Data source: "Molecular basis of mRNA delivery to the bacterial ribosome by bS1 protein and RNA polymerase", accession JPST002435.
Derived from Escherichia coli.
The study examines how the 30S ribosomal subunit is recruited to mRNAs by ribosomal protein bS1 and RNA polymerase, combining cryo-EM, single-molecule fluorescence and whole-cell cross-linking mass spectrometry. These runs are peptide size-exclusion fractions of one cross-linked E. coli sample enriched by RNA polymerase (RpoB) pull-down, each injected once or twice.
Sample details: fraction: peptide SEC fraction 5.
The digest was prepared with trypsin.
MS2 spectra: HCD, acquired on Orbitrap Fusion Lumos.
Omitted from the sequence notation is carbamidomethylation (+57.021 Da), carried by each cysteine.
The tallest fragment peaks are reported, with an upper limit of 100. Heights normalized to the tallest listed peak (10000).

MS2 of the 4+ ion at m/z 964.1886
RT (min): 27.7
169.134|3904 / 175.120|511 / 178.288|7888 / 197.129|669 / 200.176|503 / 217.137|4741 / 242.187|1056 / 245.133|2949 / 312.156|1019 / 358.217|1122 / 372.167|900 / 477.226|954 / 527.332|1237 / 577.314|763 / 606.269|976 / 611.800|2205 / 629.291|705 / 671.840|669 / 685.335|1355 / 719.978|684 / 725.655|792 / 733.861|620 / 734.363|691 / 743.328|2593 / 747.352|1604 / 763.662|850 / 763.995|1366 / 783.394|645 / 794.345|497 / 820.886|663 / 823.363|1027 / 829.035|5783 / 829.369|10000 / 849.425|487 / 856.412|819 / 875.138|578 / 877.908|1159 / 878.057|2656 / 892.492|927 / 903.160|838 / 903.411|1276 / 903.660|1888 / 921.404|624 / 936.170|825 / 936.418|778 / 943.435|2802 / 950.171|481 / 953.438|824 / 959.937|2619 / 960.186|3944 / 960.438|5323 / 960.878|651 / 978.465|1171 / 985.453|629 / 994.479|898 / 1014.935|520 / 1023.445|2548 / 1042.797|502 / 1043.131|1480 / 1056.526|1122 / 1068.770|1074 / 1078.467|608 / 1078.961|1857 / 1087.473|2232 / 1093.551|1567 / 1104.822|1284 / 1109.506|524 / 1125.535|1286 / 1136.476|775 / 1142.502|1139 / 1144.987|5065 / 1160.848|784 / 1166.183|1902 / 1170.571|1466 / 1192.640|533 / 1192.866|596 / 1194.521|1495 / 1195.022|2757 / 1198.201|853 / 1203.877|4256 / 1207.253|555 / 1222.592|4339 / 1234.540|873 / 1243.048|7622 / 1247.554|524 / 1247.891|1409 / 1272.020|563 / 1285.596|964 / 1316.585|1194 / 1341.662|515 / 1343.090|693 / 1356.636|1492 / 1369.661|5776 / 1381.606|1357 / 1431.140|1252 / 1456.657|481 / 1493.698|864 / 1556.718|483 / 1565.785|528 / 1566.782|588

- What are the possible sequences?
  LMLANGQHEVEFPVDQCMNFHADNLSLHENGMR
Probability: 99%

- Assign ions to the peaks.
  m/z 175.120: y1
m/z 477.226: y4
m/z 606.269: y5
m/z 743.328: y6
m/z 372.167: y6(2+)
m/z 856.412: y7
m/z 1056.526: y9
m/z 1170.571: y10
m/z 1285.596: y11
m/z 1356.636: y12
m/z 1493.698: y13
m/z 747.352: y13(2+)
m/z 820.886: y14(2+)
m/z 877.908: y15(2+)
m/z 629.291: y16(3+)
m/z 1023.445: y17(2+)
m/z 1087.473: y18(2+)
m/z 1144.987: y19(2+)
m/z 763.662: y19(3+)
m/z 1194.521: y20(2+)
m/z 1243.048: y21(2+)
m/z 829.035: y21(3+)
m/z 1316.585: y22(2+)
m/z 878.057: y22(3+)
m/z 1042.797: y26(3+)
m/z 1142.502: y29(3+)
m/z 1166.183: y30(3+)
m/z 1203.877: y31(3+)
m/z 903.160: y31(4+)
m/z 1247.554: y32(3+)
m/z 245.133: b2
m/z 358.217: b3
m/z 994.479: b9
m/z 1093.551: b10
m/z 1222.592: b11
m/z 611.800: b11(2+)
m/z 1369.661: b12
m/z 685.335: b12(2+)
m/z 733.861: b13(2+)
m/z 1565.785: b14
m/z 783.394: b14(2+)
m/z 1014.935: y17-NH3(2+)
m/z 1078.467: y18-H2O(2+)
m/z 1078.961: y18-NH3(2+)
m/z 1136.476: y19-NH3(2+)
m/z 1234.540: y21-NH3(2+)
m/z 217.137: a2
m/z 1341.662: a12
m/z 959.937: precursor-NH3(4+)
m/z 169.134: int. PV-CO
m/z 197.129: int. PV
m/z 312.156: int. PVD
m/z 734.363: b13(2+) iso1
m/z 763.995: y19(3+) iso1
m/z 829.369: y21(3+) iso1
m/z 903.411: y31(4+) iso1
m/z 903.660: y31(4+) iso2
m/z 960.186: precursor-NH3(4+) iso1
m/z 960.438: precursor-NH3(4+) iso2
m/z 1043.131: y26(3+) iso1
m/z 1195.022: y20(2+) iso1
m/z 1247.891: y32(3+) iso1
m/z 1566.782: b14 iso1